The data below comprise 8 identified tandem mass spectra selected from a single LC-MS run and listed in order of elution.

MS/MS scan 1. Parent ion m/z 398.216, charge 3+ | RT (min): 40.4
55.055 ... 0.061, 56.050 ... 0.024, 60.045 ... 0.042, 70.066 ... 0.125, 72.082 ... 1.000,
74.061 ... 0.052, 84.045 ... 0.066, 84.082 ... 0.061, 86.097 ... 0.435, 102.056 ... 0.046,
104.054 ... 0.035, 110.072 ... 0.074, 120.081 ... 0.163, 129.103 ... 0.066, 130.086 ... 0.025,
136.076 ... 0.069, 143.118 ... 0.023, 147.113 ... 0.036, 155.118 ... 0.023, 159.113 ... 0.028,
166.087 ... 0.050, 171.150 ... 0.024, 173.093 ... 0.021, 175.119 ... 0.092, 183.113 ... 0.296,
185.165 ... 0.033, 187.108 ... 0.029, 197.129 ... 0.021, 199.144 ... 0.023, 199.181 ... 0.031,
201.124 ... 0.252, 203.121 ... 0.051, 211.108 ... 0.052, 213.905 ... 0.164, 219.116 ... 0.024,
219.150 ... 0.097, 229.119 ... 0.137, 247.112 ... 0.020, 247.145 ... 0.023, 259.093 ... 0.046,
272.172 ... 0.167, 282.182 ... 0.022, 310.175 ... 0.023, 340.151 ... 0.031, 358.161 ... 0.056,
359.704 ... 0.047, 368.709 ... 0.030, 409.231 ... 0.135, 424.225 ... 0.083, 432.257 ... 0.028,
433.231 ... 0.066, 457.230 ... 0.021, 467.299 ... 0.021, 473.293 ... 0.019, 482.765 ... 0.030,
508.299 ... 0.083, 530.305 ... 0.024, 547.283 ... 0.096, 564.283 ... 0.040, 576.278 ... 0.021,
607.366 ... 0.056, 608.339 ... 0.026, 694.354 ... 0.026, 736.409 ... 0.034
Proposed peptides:
1) EVVEEVVHPR (99%)
Fragment matches:
* 70.066 = immonium P
* 72.082 = immonium V
* 84.045 = immonium E-H2O
* 102.056 = a1
* 110.072 = immonium H
* 171.150 = internal-VV-CO
* 175.119 = y1
* 199.144 = internal-VV
* 201.124 = a2
* 211.108 = b2-H2O
* 229.119 = b2
* 259.093 = internal-EE
* 272.172 = y2
* 310.175 = b3-H2O
* 340.151 = internal-VEE-H2O
* 358.161 = internal-VEE
* 359.704 = y6-H2O++
* 368.709 = y6++
* 409.231 = y3
* 424.225 = y7-H2O++
* 433.231 = y7++
* 457.230 = b4
* 482.765 = y8++
* 508.299 = y4
* 607.366 = y5
* 736.409 = y6

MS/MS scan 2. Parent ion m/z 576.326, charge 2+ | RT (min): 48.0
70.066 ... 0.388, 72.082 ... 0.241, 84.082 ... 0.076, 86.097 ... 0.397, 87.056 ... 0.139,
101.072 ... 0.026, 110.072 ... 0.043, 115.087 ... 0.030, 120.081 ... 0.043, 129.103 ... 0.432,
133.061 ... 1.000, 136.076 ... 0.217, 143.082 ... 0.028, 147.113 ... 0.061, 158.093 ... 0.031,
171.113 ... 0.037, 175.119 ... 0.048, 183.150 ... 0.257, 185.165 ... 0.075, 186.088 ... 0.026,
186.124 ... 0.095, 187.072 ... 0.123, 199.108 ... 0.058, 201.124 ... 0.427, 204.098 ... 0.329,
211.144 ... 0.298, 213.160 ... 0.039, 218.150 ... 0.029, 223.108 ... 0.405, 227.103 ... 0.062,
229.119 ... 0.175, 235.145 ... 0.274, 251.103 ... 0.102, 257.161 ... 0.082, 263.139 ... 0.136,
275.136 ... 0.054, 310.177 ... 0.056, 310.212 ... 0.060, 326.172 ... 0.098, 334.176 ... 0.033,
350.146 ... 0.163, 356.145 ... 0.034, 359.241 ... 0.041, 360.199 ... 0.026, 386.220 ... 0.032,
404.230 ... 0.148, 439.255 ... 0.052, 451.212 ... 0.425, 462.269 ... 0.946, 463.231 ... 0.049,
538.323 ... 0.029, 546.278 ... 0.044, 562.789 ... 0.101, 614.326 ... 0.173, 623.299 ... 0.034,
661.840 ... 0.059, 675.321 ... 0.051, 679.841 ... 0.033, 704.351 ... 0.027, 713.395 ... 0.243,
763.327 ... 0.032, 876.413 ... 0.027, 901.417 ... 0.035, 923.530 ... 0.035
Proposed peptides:
1) DLPIVSTAHAK (99%)
Fragment matches:
* 70.066 = immonium P
* 72.082 = immonium V
* 84.082 = immonium K-NH3
* 86.097 = immonium L/I
* 110.072 = immonium H
* 129.103 = y1-H2O
* 147.113 = y1
* 201.124 = a2
* 218.150 = y2
* 229.119 = b2
* 310.212 = internal-PIV
* 326.172 = b3
* 439.255 = b4
* 462.269 = y9++
* 538.323 = b5
* 614.326 = y6
* 713.395 = y7
* 923.530 = y9

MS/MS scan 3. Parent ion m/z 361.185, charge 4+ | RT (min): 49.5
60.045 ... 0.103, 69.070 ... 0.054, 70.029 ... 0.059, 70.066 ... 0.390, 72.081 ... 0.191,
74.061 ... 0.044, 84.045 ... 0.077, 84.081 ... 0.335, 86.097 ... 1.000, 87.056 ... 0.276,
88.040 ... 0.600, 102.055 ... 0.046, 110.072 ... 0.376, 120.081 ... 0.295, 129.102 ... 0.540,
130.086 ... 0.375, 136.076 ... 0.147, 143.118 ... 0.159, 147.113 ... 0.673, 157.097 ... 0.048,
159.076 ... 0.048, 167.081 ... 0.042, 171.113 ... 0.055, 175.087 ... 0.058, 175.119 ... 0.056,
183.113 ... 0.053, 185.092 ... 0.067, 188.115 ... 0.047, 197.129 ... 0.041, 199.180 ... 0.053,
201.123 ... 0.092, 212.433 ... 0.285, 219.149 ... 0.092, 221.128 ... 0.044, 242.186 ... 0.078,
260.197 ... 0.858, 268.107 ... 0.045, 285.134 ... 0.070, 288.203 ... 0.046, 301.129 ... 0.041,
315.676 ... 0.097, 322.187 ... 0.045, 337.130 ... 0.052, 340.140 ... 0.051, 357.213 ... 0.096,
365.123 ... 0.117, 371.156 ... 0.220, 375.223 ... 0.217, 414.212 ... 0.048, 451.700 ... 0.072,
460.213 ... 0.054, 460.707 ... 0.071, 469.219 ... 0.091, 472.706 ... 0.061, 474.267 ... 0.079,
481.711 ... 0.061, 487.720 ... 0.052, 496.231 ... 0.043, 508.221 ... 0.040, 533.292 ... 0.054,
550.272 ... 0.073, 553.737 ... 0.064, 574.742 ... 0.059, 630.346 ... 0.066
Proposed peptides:
1) NFHLYHPSADIK (90%)
Fragment matches:
* 60.045 = immonium S
* 70.066 = immonium P
* 74.061 = y1++
* 84.081 = immonium K-NH3
* 86.097 = immonium L/I
* 87.056 = a1
* 88.040 = immonium D
* 110.072 = immonium H
* 120.081 = immonium F
* 129.102 = y1-H2O
* 130.086 = y1-NH3
* 136.076 = immonium Y
* 147.113 = y1
* 157.097 = internal-PS-CO
* 159.076 = internal-SA
* 167.081 = internal-PS-H2O
* 185.092 = internal-PS
* 188.115 = y3++
* 242.186 = y2-H2O
* 260.197 = y2
* 285.134 = internal-FH
* 301.129 = internal-YH
* 315.676 = y6++
* 357.213 = y3-H2O
* 371.156 = internal-PSAD
* 375.223 = y3
* 414.212 = internal-HLY
* 533.292 = y5
* 630.346 = y6

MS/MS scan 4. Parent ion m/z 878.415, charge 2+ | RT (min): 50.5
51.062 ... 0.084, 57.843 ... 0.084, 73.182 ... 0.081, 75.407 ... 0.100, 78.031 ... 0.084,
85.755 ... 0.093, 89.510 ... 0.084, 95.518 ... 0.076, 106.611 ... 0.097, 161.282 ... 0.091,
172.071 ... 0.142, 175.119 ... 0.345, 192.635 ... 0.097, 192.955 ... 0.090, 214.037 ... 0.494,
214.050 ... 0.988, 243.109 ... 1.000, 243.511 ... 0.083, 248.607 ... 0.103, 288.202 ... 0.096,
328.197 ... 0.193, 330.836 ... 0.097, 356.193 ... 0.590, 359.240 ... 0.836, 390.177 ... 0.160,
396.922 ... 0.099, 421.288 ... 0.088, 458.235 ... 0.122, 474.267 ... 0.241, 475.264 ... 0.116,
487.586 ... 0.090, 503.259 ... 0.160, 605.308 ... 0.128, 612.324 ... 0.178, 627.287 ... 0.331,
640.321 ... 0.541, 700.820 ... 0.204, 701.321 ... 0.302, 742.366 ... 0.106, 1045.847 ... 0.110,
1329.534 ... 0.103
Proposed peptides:
1) GNAIFHGDTTHMDAIR (99%)
Fragment matches:
* 172.071 = b2
* 175.119 = y1
* 243.109 = b3
* 288.202 = y2
* 328.197 = a4
* 356.193 = b4
* 359.240 = y3
* 474.267 = y4
* 475.264 = a5
* 503.259 = b5
* 605.308 = y5
* 612.324 = a6
* 627.287 = y11++
* 640.321 = b6
* 700.820 = y12++
* 701.321 = y12++ isotope
* 742.366 = y6

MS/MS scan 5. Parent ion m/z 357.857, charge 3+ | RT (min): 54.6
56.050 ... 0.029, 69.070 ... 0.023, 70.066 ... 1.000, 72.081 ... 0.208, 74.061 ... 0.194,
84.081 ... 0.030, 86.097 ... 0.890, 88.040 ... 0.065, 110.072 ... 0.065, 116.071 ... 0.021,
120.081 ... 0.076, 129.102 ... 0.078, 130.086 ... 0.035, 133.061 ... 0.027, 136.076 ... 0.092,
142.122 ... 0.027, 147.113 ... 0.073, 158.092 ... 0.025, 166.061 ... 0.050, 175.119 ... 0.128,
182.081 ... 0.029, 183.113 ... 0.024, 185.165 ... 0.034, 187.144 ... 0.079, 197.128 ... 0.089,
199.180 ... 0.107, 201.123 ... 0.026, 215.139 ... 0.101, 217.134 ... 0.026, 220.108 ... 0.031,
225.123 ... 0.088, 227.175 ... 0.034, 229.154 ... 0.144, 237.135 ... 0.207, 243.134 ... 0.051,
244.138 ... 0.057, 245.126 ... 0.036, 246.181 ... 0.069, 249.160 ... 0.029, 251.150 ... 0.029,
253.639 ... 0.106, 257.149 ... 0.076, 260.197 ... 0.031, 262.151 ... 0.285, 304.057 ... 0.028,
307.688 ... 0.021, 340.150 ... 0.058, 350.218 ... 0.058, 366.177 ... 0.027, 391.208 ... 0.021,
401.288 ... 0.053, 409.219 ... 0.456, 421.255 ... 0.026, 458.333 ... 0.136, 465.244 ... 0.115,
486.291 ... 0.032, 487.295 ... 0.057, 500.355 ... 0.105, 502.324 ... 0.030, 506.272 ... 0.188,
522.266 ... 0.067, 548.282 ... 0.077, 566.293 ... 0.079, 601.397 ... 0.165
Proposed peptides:
1) VHIDTPFSR (99%)
Fragment matches:
* 70.066 = immonium P
* 72.081 = immonium V
* 74.061 = immonium T
* 86.097 = immonium L/I
* 88.040 = immonium D
* 110.072 = immonium H
* 120.081 = immonium F
* 158.092 = y1-NH3
* 175.119 = y1
* 237.135 = b2
* 244.138 = y2-H2O
* 245.126 = y2-NH3
* 251.150 = internal-HI
* 253.639 = y4++
* 262.151 = y2
* 350.218 = b3
* 366.177 = internal-HID
* 391.208 = y3-H2O
* 409.219 = y3
* 465.244 = b4
* 506.272 = y4
* 548.282 = b5-H2O
* 566.293 = b5

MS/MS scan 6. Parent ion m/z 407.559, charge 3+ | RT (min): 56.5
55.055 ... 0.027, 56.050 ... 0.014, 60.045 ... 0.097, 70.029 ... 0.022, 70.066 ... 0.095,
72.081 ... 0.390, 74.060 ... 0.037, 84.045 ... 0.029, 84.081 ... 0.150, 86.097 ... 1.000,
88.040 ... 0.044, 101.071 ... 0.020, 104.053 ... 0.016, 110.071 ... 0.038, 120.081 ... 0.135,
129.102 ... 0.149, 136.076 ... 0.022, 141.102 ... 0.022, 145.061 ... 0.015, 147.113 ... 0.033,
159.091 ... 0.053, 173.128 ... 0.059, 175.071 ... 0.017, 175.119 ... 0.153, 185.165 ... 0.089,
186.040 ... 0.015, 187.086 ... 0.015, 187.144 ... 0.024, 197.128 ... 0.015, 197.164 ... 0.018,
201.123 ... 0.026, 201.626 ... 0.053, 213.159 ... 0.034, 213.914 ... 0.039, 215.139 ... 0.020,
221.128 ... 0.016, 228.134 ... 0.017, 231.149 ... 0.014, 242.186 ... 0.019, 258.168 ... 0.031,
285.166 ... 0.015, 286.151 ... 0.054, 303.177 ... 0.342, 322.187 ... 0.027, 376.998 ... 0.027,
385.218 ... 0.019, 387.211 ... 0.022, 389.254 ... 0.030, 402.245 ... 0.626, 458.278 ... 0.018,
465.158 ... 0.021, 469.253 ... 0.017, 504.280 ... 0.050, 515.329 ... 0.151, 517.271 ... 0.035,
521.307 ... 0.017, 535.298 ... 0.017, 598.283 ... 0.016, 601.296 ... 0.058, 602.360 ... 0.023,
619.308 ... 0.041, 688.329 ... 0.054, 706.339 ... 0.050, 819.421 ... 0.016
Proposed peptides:
1) KIFDDSLVQR (99%)
Fragment matches:
* 60.045 = immonium S
* 72.081 = immonium V
* 84.045 = immonium Q-NH3
* 84.081 = immonium K-NH3
* 86.097 = immonium L/I
* 88.040 = immonium D
* 101.071 = immonium Q
* 120.081 = immonium F
* 173.128 = internal-SL-CO
* 175.119 = y1
* 185.165 = internal-LV-CO
* 201.123 = internal-SL
* 201.626 = y3++
* 213.159 = internal-LV
* 228.134 = internal-VQ
* 242.186 = b2
* 258.168 = y4++
* 285.166 = y2-H2O
* 286.151 = y2-NH3
* 303.177 = y2
* 385.218 = y3-NH3
* 389.254 = b3
* 402.245 = y3
* 465.158 = internal-FDDS
* 504.280 = b4
* 515.329 = y4
* 601.296 = b5-H2O
* 602.360 = y5
* 619.308 = b5
* 688.329 = b6-H2O
* 706.339 = b6
* 819.421 = b7

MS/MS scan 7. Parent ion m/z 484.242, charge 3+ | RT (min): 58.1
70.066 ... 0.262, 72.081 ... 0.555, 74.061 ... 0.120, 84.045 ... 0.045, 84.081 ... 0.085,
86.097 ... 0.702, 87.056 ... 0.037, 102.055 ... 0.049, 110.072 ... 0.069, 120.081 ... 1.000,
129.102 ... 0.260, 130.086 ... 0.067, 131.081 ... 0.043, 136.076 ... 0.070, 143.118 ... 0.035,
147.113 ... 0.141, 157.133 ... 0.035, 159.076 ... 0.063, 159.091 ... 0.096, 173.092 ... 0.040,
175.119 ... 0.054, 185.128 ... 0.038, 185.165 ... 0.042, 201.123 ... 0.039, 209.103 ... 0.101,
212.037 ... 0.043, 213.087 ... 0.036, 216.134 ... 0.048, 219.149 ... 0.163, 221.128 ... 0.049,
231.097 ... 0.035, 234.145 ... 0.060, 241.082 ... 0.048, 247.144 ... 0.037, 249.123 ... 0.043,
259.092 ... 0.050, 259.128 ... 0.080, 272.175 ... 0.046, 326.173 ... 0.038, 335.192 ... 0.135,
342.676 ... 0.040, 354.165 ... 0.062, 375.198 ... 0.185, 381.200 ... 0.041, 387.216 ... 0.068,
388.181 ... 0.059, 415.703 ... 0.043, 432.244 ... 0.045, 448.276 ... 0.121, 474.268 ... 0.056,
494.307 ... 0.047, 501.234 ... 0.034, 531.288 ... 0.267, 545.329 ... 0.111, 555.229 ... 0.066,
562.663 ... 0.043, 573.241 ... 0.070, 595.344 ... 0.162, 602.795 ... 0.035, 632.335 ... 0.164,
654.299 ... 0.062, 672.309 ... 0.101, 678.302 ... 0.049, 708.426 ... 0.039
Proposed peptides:
1) FVRDC[+57.0215]PMLEGVK (98%)
Fragment matches:
* 70.066 = immonium P
* 72.081 = immonium V
* 74.061 = y1++
* 84.045 = immonium E-H2O
* 84.081 = immonium K-NH3
* 86.097 = immonium L/I
* 102.055 = immonium E
* 120.081 = immonium F
* 129.102 = y1-H2O
* 130.086 = y1-NH3
* 147.113 = y1
* 219.149 = a2
* 247.144 = b2
* 387.216 = y7++
* 388.181 = b6++
* 432.244 = y4
* 501.234 = b8-H2O++
* 545.329 = y5
* 602.795 = y10++
* 678.302 = b5
Likely also present: EEIFLTSK [z=2] - y2 234.145, b2 259.092, y3 335.192, y4 448.276, y5 595.344, y6 708.426

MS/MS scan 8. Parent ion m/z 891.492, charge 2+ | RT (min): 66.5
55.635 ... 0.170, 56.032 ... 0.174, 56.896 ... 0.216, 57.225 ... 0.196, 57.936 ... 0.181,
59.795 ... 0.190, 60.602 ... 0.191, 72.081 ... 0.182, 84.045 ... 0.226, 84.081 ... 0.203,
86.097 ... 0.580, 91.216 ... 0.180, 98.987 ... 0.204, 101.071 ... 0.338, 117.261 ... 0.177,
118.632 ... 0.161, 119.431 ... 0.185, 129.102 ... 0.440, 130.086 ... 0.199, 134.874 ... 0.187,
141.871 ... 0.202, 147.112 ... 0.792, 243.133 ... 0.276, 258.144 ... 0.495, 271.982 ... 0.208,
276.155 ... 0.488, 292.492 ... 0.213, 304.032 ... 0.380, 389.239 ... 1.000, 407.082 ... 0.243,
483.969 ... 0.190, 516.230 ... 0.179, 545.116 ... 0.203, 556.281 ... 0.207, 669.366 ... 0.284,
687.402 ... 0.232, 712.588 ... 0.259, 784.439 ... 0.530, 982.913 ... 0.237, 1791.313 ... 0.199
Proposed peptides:
1) VDGQRIPITDNAIIEK (90%)
Fragment matches:
* 72.081 = immonium V
* 84.045 = immonium E-H2O
* 84.081 = immonium K-NH3
* 86.097 = immonium L/I
* 101.071 = immonium Q
* 129.102 = y1-H2O
* 130.086 = y1-NH3
* 147.112 = y1
* 243.133 = internal-IE
* 258.144 = y2-H2O
* 276.155 = y2
* 389.239 = y3
* 556.281 = b5
* 669.366 = b6
* 687.402 = y6
* 784.439 = y14++

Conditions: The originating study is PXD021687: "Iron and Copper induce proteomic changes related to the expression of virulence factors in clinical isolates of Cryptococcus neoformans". Organism: Cryptococcus neoformans VNI. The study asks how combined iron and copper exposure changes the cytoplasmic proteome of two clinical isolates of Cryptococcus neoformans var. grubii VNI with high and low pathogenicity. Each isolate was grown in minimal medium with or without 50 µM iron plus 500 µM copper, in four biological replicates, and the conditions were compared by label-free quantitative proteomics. Cells were broken by bead beating in lysis buffer and the cytoplasmic extract was cleaned on a concentrator gel. Proteins were reduced, alkylated and digested in-gel with trypsin. Label-free nanoLC-MS/MS was run on an EASY-nLC1000 with a Q Exactive HF. Conditions of this sample: strain: clinical isolate 2807 (VNI); material: cytoplasmic protein extract of yeast cells; medium: minimal medium. Protein cleavage by trypsin. The data come from Q Exactive HF.